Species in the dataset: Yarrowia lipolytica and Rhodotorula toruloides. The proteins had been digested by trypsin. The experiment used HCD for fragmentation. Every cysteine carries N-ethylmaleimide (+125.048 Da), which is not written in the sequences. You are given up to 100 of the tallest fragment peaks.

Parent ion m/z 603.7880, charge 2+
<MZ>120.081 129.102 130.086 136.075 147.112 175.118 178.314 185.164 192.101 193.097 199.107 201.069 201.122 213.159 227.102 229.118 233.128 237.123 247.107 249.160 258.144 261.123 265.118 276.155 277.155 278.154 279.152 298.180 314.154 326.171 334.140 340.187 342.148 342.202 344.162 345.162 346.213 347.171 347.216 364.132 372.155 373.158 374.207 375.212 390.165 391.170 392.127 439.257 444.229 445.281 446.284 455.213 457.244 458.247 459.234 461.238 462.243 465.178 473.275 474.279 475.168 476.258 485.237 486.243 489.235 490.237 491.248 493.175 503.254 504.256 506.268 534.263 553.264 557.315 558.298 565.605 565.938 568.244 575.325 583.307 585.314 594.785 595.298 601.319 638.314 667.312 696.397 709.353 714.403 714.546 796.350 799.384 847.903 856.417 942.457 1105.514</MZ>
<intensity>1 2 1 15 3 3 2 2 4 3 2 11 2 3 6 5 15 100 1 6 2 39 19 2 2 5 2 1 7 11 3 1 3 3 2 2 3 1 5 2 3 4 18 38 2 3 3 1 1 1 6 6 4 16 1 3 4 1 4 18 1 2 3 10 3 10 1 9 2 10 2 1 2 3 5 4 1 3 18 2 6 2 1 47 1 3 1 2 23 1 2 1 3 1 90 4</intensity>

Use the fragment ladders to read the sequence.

The precursor at m/z 603.7880 with charge 2+ has a neutral mass of 1205.561 Da.

Reading from the C-terminal end, the y series starts at water plus a proton (19.018):
y1 147.112: +128.094 = K
y2 276.155: +129.043 = E
y(n) 601.319: +325.164 = a gap that this step does not resolve
y(n) 714.403: +113.084 = L/I
y(n) 942.457: +228.054 = C(+125.05)
y(n) 1105.514: +163.057 = Y
What remains between the final y ion and the whole peptide (MH+)? 101.05 = T

b series read N-terminus first; origin at a proton (1.007):
b2 265.118: +264.111 = a mass that would fit T + Y
b3 493.175: +228.057 = C(+125.05)

These steps get as far as TYCL[325.164]EK, leaving the gaps open. Any L could be I.

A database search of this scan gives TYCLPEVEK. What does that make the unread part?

- PEV: calculated 325.164, observed 325.164
Total: 1205.564 Da calculated, 1205.561 Da from the precursor.

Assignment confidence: high
Fragment matches: a2+ (237.12) | y7+ (942.46) | y5+ (601.32) | y6+ (714.40) | b2+ (265.12) | imm(Y) (136.08) | internal PEV (326.17) | b3+ (493.18) | internal CL-CO (314.15) | internal PEVE (455.21) | internal PE (227.10) | internal EV (229.12) | y8+ (1105.51) | internal YC (392.13) | y1+ (147.11) | internal CLPE (568.24) | internal CL (342.15) | internal YC-CO (364.13) | y8++ (553.26) | y2+ (276.16) | y1-H2O+ (129.10) | y2-H2O+ (258.14) | y5-H2O+ (583.31) | internal PE-CO (199.11) | precursor-H2O++ (594.79) | internal EV-CO (201.12) | internal LPEV (439.26) | y1-NH3+ (130.09) | b3-H2O+ (475.17) | y6-H2O+ (696.40) | b2-H2O+ (247.11) | internal LPE (340.19) | a3+ (465.18)